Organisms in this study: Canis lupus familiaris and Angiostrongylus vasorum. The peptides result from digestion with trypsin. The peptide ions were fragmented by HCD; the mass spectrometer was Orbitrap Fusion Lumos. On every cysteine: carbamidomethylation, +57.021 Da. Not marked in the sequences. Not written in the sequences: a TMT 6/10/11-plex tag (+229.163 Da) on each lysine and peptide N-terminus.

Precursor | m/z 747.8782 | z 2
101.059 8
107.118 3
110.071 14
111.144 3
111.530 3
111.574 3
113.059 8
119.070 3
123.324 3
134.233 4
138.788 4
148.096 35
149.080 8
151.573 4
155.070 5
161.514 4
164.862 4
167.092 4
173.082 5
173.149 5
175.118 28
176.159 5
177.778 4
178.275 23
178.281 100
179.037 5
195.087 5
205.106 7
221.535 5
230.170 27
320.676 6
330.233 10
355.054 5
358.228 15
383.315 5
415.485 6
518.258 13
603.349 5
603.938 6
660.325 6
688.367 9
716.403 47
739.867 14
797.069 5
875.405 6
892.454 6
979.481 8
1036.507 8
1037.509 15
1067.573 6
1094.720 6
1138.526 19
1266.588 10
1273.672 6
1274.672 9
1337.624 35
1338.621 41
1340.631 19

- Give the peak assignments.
  175.12 = y1 +R, 660.33 = y6, 358.23 = b1 +Q, 518.26 = b2 +C, 688.37 = b4 +LG, 892.45 = b6 +FG, 979.48 = b7 +S, 1036.51 = b8 +G, 330.23 = a1, 603.35 = a3, 110.07 = imm H, 230.17 = intact tag

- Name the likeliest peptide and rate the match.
  QCLGFGSGHFR - confident

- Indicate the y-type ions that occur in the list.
  y1 and y6.

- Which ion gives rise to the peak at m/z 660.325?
  m/z 660.325 is identified as y6, representing the last 6 residues (GSGHFR), charge 1+.

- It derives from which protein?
  Fibronectin (FN1, Q28275, Canis lupus), residues 2057 to 2067 (other genes whose proteins hold it: 2).

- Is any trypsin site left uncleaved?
  Missed cleavages: none.